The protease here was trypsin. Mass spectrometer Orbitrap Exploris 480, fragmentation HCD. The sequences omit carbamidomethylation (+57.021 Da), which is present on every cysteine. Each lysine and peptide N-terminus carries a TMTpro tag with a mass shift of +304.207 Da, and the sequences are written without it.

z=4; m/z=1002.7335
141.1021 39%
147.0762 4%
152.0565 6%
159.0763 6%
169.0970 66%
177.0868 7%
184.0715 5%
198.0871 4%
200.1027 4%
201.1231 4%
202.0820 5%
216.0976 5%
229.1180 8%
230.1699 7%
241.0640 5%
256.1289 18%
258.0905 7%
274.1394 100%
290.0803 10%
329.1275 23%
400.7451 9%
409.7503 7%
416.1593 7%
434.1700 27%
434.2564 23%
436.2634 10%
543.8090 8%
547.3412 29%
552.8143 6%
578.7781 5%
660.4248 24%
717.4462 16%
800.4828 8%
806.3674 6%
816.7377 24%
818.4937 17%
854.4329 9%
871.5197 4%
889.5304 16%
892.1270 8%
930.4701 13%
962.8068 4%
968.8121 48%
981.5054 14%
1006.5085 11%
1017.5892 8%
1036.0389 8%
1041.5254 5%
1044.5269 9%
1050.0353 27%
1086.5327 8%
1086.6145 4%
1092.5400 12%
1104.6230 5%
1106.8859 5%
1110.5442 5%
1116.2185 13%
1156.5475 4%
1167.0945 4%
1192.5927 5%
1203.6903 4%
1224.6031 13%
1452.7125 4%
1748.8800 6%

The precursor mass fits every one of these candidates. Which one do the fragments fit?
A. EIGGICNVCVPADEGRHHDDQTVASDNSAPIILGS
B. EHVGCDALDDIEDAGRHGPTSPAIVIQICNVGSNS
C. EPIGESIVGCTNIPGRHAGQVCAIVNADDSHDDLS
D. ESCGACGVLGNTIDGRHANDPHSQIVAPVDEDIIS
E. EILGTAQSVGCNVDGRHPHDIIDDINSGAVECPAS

(E)
For the b and y ions, the match counts are 2 for A, 1 for B, 1 for C, 1 for D and 27 for E.

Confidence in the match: high, 99%
Matched peaks: 141.1021 [PA-CO internal], 159.0763 [y2-H2O], 169.0970 [PA internal], 177.0868 [y2], 184.0715 [NS-H2O internal], 198.0871 [QS-H2O internal], 200.1027 [AQ internal], 201.1231 [DI-CO internal], 202.0820 [NS internal], 216.0976 [QS internal], 229.1180 [DI internal], 256.1289 [y3-H2O], 258.0905 [CP internal], 274.1394 [y3], 290.0803 [EC internal], 329.1275 [CPA internal], 416.1593 [y4-H2O], 434.1700 [y4], 434.2564 [b1], 547.3412 [b2], 660.4248 [b3], 717.4462 [b4], 800.4828 [b5-H2O], 816.7377 [b20³⁺], 818.4937 [b5], 854.4329 [b21³⁺], 871.5197 [b6-H2O], 889.5304 [b6], 892.1270 [b22³⁺], 930.4701 [b23³⁺], 968.8121 [b24³⁺], 981.5054 [b16²⁺], 1006.5085 [b25³⁺], 1017.5892 [b7], 1041.5254 [b17-NH3²⁺], 1044.5269 [b26³⁺], 1050.0353 [b17²⁺], 1086.6145 [b8-H2O], 1092.5400 [b28³⁺], 1104.6230 [b8], 1116.2185 [b29³⁺], 1167.0945 [b19²⁺], 1203.6903 [b9], 1224.6031 [b20²⁺], 1452.7125 [b24²⁺], 1748.8800 [b14]